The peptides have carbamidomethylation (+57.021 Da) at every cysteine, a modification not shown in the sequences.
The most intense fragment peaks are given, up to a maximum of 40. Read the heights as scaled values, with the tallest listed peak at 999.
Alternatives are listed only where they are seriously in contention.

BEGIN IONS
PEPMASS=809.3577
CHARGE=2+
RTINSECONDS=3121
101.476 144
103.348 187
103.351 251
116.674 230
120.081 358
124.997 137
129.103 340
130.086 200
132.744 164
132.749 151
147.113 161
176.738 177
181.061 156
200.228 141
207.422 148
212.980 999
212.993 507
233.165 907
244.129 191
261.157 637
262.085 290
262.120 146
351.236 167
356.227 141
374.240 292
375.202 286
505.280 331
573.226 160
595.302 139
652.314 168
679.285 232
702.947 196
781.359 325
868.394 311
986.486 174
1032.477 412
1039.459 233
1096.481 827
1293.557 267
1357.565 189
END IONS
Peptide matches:
1. IFNM(+15.99)GGNSEM(+15.99)MLNK (good)
Modified residues: oxidation on M4 and oxidation on M10
Formula: C66H108N18O23S3
Monoisotopic mass: 1616.6997 Da
Precursor error: +0.7 ppm
Matched intensity: 63%
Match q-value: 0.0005
Peak annotations:
* 120.081 = imm(F)
* 129.103 = y1-H2O
* 130.086 = y1-NH3
* 147.113 = y1
* 233.165 = a2
* 244.129 = y2-NH3
* 261.157 = b2
* 262.085 = internal-NM(+15.99)
* 262.120 = internal-FN
* 356.227 = y3-H2O
* 374.240 = y3
* 375.202 = b3
* 505.280 = y4
* 652.314 = y5
* 679.285 = y12 2+
* 781.359 = y6
* 868.394 = y7
* 1032.477 = y10-CH4SO
* 1039.459 = y9
* 1096.481 = y10
* 1293.557 = y12-CH4SO
* 1357.565 = b12

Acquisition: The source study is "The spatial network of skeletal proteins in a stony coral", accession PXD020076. The biological material was derived from Stylophora pistillata. Sample details: material: skeleton (cleaned skeletal powder); treatment: BS3 cross-linking; extract: EDTA-soluble skeletal organic matrix. The peptides result from digestion with trypsin. Instrument for these spectra: Q Exactive HF.